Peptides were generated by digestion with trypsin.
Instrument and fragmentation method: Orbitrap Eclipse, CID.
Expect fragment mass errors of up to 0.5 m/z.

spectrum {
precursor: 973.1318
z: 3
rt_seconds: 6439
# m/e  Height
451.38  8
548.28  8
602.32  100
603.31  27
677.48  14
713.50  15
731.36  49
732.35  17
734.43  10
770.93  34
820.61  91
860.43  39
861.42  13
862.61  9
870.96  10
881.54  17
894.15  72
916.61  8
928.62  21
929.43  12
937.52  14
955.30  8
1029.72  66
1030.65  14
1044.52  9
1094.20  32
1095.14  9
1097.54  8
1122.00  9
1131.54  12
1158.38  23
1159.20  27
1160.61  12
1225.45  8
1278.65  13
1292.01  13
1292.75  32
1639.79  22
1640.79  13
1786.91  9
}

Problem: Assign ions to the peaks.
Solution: 602.32 y5, 820.61 b11^2, 894.15 b12^2, 1029.72 b15^2, 731.36 y6, 860.43 y7, 770.93 b10^2, 1094.20 b16^2, 603.31 y5+i, 1158.38 b17^2, 1639.79 b11, 928.62 b13-H2O^2, 732.35 y6+i, 881.54 b4, 713.50 b9^2 or y6-H2O, 937.52 b13^2, 861.42 y7+i, 1640.79 b11+i, 1278.65 y11 or y21^2, 1292.01 b20^2, 1131.54 y10, 734.43 b3, 1044.52 y9, 1786.91 b12, 1097.54 b6, 548.28 b2

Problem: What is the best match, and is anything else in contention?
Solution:
1. [TMTpro]-GWWFSEQEADVFSALEEPAVC[Carbamidomethyl]R (confidence 99%)

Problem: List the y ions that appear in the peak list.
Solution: y5, y6, y7, y9 and y10.

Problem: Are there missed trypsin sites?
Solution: Zero missed sites.